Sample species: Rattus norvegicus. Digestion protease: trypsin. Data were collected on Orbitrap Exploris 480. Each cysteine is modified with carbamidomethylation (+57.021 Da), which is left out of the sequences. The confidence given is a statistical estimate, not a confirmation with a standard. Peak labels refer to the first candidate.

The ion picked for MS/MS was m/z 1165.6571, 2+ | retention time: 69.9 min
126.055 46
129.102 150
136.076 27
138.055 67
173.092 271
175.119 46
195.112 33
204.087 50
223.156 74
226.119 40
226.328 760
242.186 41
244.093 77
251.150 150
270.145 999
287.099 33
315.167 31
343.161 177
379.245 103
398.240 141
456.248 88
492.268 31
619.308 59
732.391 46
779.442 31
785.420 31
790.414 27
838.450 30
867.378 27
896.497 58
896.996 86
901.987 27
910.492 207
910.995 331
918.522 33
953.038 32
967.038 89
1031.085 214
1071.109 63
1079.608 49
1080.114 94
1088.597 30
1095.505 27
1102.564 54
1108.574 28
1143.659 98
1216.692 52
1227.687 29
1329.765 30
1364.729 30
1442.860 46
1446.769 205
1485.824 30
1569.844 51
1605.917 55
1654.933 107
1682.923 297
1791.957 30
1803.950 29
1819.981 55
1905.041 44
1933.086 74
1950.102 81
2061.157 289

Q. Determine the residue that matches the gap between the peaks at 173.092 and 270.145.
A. Gap of 97.053 observed, consistent with residue mass 97.053 for proline (P).

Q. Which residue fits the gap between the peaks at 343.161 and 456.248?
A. A difference of 113.087 is observed; it matches leucine or isoleucine (L/I), residue mass 113.084.

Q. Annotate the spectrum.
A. 173.092 = y2 +PG | 270.145 = y3 +P | 398.240 = y4 +K | 1485.824 = y15 | 244.093 = b2 +EN | 343.161 = b3 +V | 456.248 = b4 +I | 619.308 = b5 +Y | 732.391 = b6 +I | 1143.659 = b10 | 1569.844 = b15 | 785.420 = b15++ | 1682.923 = b16 +I | 1819.981 = b17 +H | 910.492 = b17++ | 967.038 = b18++ +L | 2061.157 = b19 +K | 1031.085 = b19++ | 1079.608 = b20++ +P | 901.987 = b17-NH3++ | 315.167 = a3 | 1654.933 = a16 | 195.112 = int. PP | 223.156 = int. IH-CO | 242.186 = int. LK | 251.150 = int. IH | 379.245 = int. HLK | 136.076 = Y immonium | 910.995 = b17++ isotope | 1080.114 = b20++ isotope

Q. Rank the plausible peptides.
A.
1) ENVIYILAARPNSGAIHLKPPG: high

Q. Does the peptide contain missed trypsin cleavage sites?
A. No, none.